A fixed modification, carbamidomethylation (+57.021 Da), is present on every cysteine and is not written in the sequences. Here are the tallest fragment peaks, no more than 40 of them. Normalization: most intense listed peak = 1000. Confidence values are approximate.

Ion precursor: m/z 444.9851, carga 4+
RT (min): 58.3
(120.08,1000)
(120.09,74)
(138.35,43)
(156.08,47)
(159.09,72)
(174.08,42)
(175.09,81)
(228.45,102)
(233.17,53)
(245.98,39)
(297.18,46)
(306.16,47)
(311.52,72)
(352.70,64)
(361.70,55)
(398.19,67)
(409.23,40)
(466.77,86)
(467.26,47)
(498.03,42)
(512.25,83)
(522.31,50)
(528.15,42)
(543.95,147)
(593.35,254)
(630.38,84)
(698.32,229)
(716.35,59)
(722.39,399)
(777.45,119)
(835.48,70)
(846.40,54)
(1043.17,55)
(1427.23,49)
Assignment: FWRPEEPLEAIRPH (confidence 99%)
Calculated mass: 1775.9107 Da
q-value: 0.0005
From protein: Glutathione peroxidase (Gpx8, D3ZPW7)
Species: Rattus norvegicus
Measured neutral mass: 1775.911 Da
Fragment matches:
(120.08,1000) "imm(F)"
(120.09,74) "?"
(138.35,43) "?"
(156.08,47) "y1"
(159.09,72) "imm(W)"
(174.08,42) "?"
(175.09,81) "?"
(228.45,102) "?"
(233.17,53) "?"
(245.98,39) "?"
(297.18,46) "y5²⁺"
(306.16,47) "a2"
(311.52,72) "y8³⁺"
(352.70,64) "y6-H2O²⁺"
(361.70,55) "y6²⁺"
(398.19,67) "?"
(409.23,40) "y3"
(466.77,86) "y8²⁺"
(467.26,47) "?"
(498.03,42) "?"
(512.25,83) "int RPEE"
(522.31,50) "?"
(528.15,42) "?"
(543.95,147) "y13³⁺"
(593.35,254) "y5"
(630.38,84) "?"
(698.32,229) "?"
(716.35,59) "b5"
(722.39,399) "y6"
(777.45,119) "?"
(835.48,70) "y7"
(846.40,54) "?"
(1043.17,55) "?"
(1427.23,49) "?"

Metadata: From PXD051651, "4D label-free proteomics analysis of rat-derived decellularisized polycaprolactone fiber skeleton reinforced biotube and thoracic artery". Sample: Rattus norvegicus. The sample: material: decellularized polycaprolactone fiber reinforced biotube. Enzymatic digestion was performed using trypsin. MS/MS on Orbitrap Fusion, fragmentation by HCD.